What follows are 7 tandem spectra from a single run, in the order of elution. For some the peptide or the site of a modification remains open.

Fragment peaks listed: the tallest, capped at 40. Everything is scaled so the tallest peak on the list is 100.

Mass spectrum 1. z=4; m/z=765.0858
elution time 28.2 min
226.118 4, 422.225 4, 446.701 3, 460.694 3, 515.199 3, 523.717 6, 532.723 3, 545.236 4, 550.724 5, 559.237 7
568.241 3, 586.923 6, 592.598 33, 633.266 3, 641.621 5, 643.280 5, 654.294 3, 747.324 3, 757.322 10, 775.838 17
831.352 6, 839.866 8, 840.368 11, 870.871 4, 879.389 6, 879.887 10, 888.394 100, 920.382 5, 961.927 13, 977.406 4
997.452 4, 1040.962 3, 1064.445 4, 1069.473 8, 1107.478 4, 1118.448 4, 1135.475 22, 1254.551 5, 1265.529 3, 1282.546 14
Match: DNRQENYGSAFPQGGENRNENEESTSK
How sure: probable, 90%
Mods: none
Peak assignments:
ion	m/z
y4	422.225
y11 2+	654.294
y13 2+	747.324
y14 2+	775.838
y15 2+	839.866
y16 2+	888.394
y16 3+	592.598
y17 2+	961.927
y17 3+	641.621
y18 2+	997.452
y19 2+	1040.962
y20 2+	1069.473
b5	643.280
b6	757.322
b7	920.382
b7 2+	460.694
b8	977.406
b9	1064.445
b9 2+	532.723
b10	1135.475
b10 2+	568.241
b11	1282.546
y15-NH3 2+	831.352
y16-H2O 2+	879.389
y16-NH3 2+	879.887
b9-H2O 2+	523.717
b10-NH3	1118.448
b10-H2O 2+	559.237
b11-NH3	1265.529
b11-NH3 2+	633.266
a10	1107.478
a11	1254.551
internal-PQ	226.118
y15 2+ isotope	840.368

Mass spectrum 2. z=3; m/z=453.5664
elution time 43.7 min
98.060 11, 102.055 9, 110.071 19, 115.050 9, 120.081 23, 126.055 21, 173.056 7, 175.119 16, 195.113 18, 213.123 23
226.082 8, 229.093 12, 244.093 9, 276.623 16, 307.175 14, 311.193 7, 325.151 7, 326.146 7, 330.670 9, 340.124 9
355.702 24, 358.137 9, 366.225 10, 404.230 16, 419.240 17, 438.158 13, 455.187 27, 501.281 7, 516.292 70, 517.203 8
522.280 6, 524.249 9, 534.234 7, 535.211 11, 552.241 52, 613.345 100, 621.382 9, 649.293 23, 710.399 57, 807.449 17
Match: GGNEPPPPPPPFR
How sure: secure, 99%
Mods: none
Peak assignments:
ion	m/z
y1	175.119
y3	419.240
y4	516.292
y5	613.345
y5 2+	307.175
y6	710.399
y6 2+	355.702
y7	807.449
y7 2+	404.230
y9 2+	501.281
b2	115.050
b3	229.093
b4	358.137
b5	455.187
b6	552.241
b7	649.293
b4-H2O	340.124
b5-NH3	438.158
b6-H2O	534.234
b6-NH3	535.211
a6	524.249
internal-PP	195.113
internal-NE-H2O	226.082
internal-NE	244.093
imm. E	102.055
imm. F	120.081

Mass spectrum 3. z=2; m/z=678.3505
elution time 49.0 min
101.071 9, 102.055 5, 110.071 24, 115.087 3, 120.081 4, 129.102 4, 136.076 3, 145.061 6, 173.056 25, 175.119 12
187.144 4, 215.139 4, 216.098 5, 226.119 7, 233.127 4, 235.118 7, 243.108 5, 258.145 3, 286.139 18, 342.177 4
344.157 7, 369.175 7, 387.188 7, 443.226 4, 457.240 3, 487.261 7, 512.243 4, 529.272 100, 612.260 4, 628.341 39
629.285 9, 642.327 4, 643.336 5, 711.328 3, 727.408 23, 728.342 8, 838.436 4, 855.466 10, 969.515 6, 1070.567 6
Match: (carb)-EITNQVVPQER
How sure: secure, 99%
Mods: carbamylation on the N-terminus
Peak assignments:
ion	m/z
y1	175.119
y4	529.272
y5	628.341
y6	727.408
y7	855.466
y8	969.515
y9	1070.567
b1	173.056
b2	286.139
b3	387.188
b5	629.285
y4-NH3	512.243
y7-NH3	838.436
b3-H2O	369.175
b5-NH3	612.260
b6-NH3	711.328
a1	145.061
a2	258.145
internal-IT-CO	187.144
internal-IT	215.139
internal-TN	216.098
internal-PQ	226.119
internal-NQ	243.108
internal-NQV	342.177
internal-TNQ	344.157
internal-TNQV	443.226
internal-ITNQ	457.240
imm. Q	101.071
imm. E	102.055

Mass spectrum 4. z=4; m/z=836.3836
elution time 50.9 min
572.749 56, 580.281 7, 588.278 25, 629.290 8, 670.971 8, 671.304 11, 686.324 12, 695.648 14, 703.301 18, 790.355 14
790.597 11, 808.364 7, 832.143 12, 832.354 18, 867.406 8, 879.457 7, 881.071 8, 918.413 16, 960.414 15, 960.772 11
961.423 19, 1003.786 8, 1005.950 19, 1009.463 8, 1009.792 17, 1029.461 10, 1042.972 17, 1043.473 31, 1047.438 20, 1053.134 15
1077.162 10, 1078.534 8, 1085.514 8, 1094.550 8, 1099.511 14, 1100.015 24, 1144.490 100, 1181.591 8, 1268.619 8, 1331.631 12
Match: LAMEQQWLHGHPHMHGGHLPSQEDYYSR selected as M+1
How sure: favoured, 75%
Competing matches: LAMEQ(deam)QWLHGHPHMHGGHLPSQEDYYSR (outside chance, 5%); LAMEQQ(deam)WLHGHPHMHGGHLPSQEDYYSR (outside chance, 5%)
Peak assignments (first sequence):
ion	m/z
y4	588.278
y5	703.301
y6	832.354
y7	960.414
y8	1047.438
y9	1144.490
y9 2+	572.749
y10 2+	629.290
y17 2+	1005.950
y17 3+	670.971
y22 3+	881.071
y25 3+	1009.463
y26 3+	1053.134
b11	1331.631
b18 2+	1042.972
b18 3+	695.648
b19 2+	1099.511
y17 3+ isotope	671.304
y7 isotope	961.423
y25 3+ isotope	1009.792
b18 2+ isotope	1043.473
b19 2+ isotope	1100.015

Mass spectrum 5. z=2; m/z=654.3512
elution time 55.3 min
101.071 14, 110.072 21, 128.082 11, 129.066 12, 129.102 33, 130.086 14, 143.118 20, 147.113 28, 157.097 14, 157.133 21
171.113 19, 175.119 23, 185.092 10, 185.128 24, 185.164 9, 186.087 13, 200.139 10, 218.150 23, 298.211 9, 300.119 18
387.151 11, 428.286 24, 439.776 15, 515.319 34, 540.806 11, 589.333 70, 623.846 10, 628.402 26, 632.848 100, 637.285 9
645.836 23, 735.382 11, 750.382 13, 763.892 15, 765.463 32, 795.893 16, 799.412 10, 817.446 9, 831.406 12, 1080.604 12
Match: (carb)-SPSDLHISPLAK
How sure: secure, 99%
Mods: carbamylation on the N-terminus
Peak assignments:
ion	m/z
y1	147.113
y2	218.150
y4	428.286
y5	515.319
y6	628.402
y7	765.463
y8 2+	439.776
y10	1080.604
y10 2+	540.806
y11 2+	589.333
y1-H2O	129.102
y1-NH3	130.086
y2-H2O	200.139
precursor-NH3 2+	645.836
internal-PS-CO	157.097
internal-LA-CO	157.133
internal-PS	185.092
internal-LA	185.128
internal-PSD	300.119
imm. H	110.072

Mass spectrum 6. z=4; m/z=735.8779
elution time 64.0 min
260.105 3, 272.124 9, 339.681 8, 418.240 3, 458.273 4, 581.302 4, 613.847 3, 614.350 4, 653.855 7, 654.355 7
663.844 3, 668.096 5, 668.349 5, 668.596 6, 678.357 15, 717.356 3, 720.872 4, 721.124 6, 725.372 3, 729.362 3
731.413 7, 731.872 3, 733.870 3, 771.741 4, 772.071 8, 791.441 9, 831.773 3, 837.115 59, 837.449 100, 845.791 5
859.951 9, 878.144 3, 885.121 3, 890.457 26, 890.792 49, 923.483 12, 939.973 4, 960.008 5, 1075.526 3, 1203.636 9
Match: (carb)-EVC(cam)PVTHRPALYRDPVTDIPYATAR
How sure: probable, 90%
Mods: carbamylation on the N-terminus and carbamidomethylation on C3
Peak assignments:
ion	m/z
y4	418.240
y5	581.302
y6	678.357
y6 2+	339.681
y7	791.441
y11	1203.636
y17 2+	960.008
y20 3+	771.741
y22 3+	837.115
y23 3+	890.457
y23 4+	668.096
y24 3+	923.483
b2	272.124
b12 2+	733.870
b18 2+	1075.526
b18 3+	717.356
internal-VC(cam)	260.105
y23 4+ isotope	668.349
y23 4+ 2nd isotope	668.596
y20 3+ isotope	772.071
y22 3+ isotope	837.449
y23 3+ isotope	890.792

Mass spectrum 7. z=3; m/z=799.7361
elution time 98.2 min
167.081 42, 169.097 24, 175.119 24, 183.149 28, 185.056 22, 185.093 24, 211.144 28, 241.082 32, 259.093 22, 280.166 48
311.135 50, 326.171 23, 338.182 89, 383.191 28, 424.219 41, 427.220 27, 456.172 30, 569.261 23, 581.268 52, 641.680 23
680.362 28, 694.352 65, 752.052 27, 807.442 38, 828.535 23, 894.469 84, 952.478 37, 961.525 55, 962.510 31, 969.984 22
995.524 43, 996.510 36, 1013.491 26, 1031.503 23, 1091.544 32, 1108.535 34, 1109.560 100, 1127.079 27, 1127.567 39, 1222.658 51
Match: (carb)-TPSLPAVDTSYINTSLIQDYR
How sure: secure, 99%
Mods: carbamylation on the N-terminus
Peak assignments:
ion	m/z
y1	175.119
y2	338.182
y4	581.268
y5	694.352
y6	807.442
y7	894.469
y8	995.524
y9	1109.560
y20 2+	1127.079
y9-H2O	1091.544
y17-NH3 2+	969.984
b3-H2O	311.135
b4-H2O	424.219
internal-PS-H2O	167.081
internal-PA	169.097
internal-LP-CO	183.149
internal-PS	185.093
internal-LP	211.144
internal-PAVD	383.191

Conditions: Organism: Homo sapiens. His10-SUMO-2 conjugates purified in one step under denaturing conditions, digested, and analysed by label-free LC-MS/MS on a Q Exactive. The enzyme used for digestion was trypsin. MS/MS fragmentation: HCD.